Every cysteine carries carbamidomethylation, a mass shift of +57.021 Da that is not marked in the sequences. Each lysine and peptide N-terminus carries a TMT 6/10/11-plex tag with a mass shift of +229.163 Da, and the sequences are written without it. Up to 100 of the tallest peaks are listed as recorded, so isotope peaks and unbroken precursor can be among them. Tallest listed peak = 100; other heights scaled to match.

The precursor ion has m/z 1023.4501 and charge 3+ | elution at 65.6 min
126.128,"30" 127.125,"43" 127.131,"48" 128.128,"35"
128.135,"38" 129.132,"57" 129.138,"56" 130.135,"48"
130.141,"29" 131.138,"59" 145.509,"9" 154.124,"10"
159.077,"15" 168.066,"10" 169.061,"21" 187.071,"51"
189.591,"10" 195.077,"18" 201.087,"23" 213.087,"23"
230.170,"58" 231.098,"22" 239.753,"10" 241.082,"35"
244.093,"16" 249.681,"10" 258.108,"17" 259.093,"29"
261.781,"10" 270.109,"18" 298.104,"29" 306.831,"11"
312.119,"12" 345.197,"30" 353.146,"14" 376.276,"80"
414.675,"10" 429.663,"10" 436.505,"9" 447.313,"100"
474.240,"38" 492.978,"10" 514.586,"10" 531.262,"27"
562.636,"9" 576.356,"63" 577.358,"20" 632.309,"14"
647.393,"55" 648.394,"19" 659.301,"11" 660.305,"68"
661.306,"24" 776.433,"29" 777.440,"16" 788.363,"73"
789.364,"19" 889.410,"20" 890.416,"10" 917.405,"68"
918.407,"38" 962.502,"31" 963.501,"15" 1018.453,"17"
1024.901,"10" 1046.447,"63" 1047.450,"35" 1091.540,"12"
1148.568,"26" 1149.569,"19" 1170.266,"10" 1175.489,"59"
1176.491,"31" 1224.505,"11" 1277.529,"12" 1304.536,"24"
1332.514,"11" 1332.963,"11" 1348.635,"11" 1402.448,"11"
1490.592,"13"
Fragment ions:
y1 376.276
y2 447.313
y3 576.356
y4 647.393
y5 776.433
y7 962.502
y8 1091.540
y9 1148.568
y11 1348.635
b1 345.197
b2 474.240
b3 531.262
b4 660.305
b5 788.363
b6 917.405
b7 1046.447
b8 1175.489
b9 1304.536
b11 1490.592
a4 632.309
a6 889.410
a7 1018.453
int EG-CO 159.077
int EG-H2O 169.061
int EG 187.071
int EA 201.087
int ET-H2O 213.087
int ET 231.098
int EE-H2O 241.082
int GEG 244.093
int EQ 258.108
int EE 259.093
intact tag 230.170
reporter ion 126.128
reporter ion 127.125
reporter ion 127.131
reporter ion 128.128
reporter ion 128.135
reporter ion 129.132
reporter ion 129.138
reporter ion 130.135
reporter ion 130.141
reporter ion 131.138
y3 isotope 577.358
y4 isotope 648.394
b4 isotope 661.306
y5 isotope 777.440
b5 isotope 789.364
a6 isotope 890.416
b6 isotope 918.407
y7 isotope 963.501
b7 isotope 1047.450
y9 isotope 1149.569
b8 isotope 1176.491
Peptide: DEGEQEEEEGETEAEGEGEEAEAK 99%
Intensity explained: 86%
Cleavages seen: 19 of 23
Protein: Neurofilament medium polypeptide (Nefm, P08553)
Protein positions: 554-577
Organism: Mus musculus
Order taken from the database: G10-E11, T12-E13, A14-E15, G18-E19

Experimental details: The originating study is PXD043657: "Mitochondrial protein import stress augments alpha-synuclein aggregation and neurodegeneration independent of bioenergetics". The sample comes from Mus musculus. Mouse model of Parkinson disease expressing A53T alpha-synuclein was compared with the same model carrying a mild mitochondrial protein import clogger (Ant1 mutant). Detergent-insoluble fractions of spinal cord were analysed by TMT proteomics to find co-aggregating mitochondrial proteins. Sample details: material: spinal cord, Triton X-100 insoluble fraction; extract: 0.5% Triton X-100 insoluble fraction. Proteolysis: trypsin. Instrument used: Orbitrap Fusion Lumos.